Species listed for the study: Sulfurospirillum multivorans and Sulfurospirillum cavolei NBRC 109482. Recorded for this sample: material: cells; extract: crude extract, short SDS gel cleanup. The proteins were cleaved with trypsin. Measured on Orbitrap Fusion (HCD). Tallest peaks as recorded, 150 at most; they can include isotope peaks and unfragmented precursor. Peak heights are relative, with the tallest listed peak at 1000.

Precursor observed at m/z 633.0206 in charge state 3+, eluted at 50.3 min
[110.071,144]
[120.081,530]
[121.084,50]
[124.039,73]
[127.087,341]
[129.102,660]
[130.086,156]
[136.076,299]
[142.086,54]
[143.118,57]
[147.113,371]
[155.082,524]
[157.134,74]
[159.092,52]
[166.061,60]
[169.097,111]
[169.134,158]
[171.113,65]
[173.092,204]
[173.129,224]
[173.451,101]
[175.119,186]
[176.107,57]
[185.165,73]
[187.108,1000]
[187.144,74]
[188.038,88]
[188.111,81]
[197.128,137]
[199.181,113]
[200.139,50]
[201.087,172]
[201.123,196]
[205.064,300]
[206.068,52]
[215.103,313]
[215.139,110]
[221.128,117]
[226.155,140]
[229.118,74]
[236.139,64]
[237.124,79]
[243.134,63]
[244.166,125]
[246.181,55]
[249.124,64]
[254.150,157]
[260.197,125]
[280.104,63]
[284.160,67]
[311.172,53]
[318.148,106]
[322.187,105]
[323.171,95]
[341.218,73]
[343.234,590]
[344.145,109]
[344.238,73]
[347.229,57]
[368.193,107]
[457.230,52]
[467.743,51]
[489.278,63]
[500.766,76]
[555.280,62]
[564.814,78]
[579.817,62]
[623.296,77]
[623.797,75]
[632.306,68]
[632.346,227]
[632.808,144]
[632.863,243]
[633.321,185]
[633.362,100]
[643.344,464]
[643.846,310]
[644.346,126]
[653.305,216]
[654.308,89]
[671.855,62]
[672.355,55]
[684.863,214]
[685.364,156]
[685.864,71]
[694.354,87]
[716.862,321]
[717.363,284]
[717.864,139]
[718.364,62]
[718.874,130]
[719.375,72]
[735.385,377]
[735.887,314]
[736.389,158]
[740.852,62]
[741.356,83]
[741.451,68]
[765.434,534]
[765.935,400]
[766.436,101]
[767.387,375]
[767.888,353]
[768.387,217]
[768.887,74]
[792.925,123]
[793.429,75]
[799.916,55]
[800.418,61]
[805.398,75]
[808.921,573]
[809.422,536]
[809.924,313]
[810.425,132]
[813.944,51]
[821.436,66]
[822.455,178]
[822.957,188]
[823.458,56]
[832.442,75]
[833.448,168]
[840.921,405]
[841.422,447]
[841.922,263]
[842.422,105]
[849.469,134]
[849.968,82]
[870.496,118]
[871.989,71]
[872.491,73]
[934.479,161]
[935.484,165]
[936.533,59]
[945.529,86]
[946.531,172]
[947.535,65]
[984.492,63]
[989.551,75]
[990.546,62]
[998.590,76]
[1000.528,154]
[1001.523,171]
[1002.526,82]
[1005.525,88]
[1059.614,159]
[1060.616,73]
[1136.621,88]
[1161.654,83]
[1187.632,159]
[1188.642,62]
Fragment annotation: y(1) +K 147.113, y(2) +V 246.181, y(3) +P 343.234, y(7) 741.451, y(8) +E 870.496, y(9) +K 998.590, y(10) +Y 1161.654, y(14)++ 765.434, y(15)++ +N 822.455, y(16)++ +V 871.989, b(2) +GP 155.082, b(3) +V 254.150, b(4) +N 368.193, y(1)-H2O 129.102, y(1)-NH3 130.086, y(15)-NH3++ 813.944, b(3)-H2O 236.139, a(2) 127.087, a(3) 226.155, internal PVN 311.172, immonium Y 136.076, y(3) M+1 344.238, y(14)++ M+1 765.935, y(14)++ M+2 766.436, y(15)++ M+1 822.957, y(15)++ M+2 823.458, y(16)++ M+1 872.491
Best match: GPVNPGTLYKEGEVIPVK (99%)
Mods: none
Molecular formula: C87H141N21O26
Precursor mass error: +2.3 ppm
Cleavages seen: 10 of 17
Observed mass: 1896.040 Da